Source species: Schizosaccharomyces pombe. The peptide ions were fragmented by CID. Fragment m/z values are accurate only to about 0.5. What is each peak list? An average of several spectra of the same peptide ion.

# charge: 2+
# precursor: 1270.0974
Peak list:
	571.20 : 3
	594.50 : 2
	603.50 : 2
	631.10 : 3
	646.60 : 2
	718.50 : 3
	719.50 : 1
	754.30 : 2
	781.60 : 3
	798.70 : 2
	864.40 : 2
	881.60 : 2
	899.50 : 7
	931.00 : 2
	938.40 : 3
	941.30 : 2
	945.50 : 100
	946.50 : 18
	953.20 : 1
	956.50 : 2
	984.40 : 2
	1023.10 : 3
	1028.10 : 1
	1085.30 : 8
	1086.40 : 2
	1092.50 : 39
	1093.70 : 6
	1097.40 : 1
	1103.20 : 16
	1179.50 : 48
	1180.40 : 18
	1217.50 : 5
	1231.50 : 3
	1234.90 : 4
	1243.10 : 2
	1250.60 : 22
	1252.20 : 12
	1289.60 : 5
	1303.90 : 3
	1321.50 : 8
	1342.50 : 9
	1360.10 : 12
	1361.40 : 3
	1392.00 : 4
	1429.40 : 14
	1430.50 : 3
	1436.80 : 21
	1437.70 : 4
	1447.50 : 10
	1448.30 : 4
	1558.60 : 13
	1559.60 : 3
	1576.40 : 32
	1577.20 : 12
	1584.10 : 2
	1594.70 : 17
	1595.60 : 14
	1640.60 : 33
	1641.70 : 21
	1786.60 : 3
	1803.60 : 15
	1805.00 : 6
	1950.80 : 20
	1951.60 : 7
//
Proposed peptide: ATDDSVFYGFDAASFPETSTLAVK [99%]
Elemental formula: C115H167N25O40; Theoretical neutral mass: 2538.1802 Da; Backbone bonds with an ion: 9 of 23; Source protein: Zinc-type alcohol dehydrogenase-like protein C2E1P3.01 (SPAC2E1P3.01, Q9P7F4); Order not shown by the fragments: A1-V6, G9-F10, P16-K24
Fragment ions:
| m/z | ion |
|---|---|
| 945.50 | y9 |
| 1092.50 | y10 |
| 1179.50 | y11 |
| 1250.60 | y12 |
| 1321.50 | y13 |
| 1436.80 | y14 |
| 1640.60 | y16 |
| 1803.60 | y17 |
| 1950.80 | y18 |
| 899.50 | b8 |
| 1103.20 | b10 |
| 1289.60 | b12 |
| 1447.50 | b14 |
| 1594.70 | b15 |
| 1786.60 | y17-NH3 |
| 571.20 | b6-H2O |
| 938.40 | b9-H2O |
| 1085.30 | b10-H2O |
| 1342.50 | b13-H2O |
| 1429.40 | b14-H2O |
| 1576.40 | b15-H2O |
| 946.50 | y9 isotope |
| 1086.40 | b10-H2O isotope |
| 1093.70 | y10 isotope |
| 1180.40 | y11 isotope |
| 1430.50 | b14-H2O isotope |
| 1437.70 | y14 isotope |
| 1448.30 | b14 isotope |
| 1595.60 | b15 isotope |
| 1641.70 | y16 isotope |